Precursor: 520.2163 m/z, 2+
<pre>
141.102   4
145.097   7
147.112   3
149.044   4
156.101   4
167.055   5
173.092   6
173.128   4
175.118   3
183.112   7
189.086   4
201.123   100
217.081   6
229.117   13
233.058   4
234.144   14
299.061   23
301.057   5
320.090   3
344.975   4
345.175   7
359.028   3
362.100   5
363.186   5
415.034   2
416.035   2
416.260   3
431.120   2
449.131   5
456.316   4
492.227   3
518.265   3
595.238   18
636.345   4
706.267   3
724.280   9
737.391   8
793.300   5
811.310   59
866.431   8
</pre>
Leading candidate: DLSECEESK
Posterior probability: 0.99
Other possibilities: none
Modified residues: none | Theoretical neutral mass: 1038.4176 Da | Precursor mass error: +0.5 ppm | Bond coverage: 7 of 8 | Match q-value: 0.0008 | Precursor neutral mass: 1038.418 Da | Order taken from the database: D1-L2
Peak labels: 147.11 is y1+; 189.09 is int(SE-CO); 201.12 is a2+; 217.08 is int(SE); 229.12 is b2+; 233.06 is int(EC); 234.14 is y2+; 320.09 is int(SEC); 345.18 is y3-H2O+; 362.10 is int(ECE); 363.19 is y3+; 449.13 is int(SECE); 492.23 is y4+; 595.24 is y5+; 706.27 is y6-H2O+; 724.28 is y6+; 793.30 is y7-H2O+; 811.31 is y7+

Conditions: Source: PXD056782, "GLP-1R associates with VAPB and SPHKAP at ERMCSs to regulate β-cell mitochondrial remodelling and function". Species of origin: Rattus norvegicus. The study asks how the activated GLP-1 receptor in pancreatic beta cells links to mitochondrial remodelling. Anti-FLAG co-immunoprecipitates from rat INS-1 832/3 cells stably expressing SNAP/FLAG-tagged human GLP-1R were analysed by label-free LC-MS/MS to define receptor interactors under vehicle versus brief agonist stimulation. Digestion protease: trypsin. Recorded with HCD fragmentation (instrument: Q Exactive).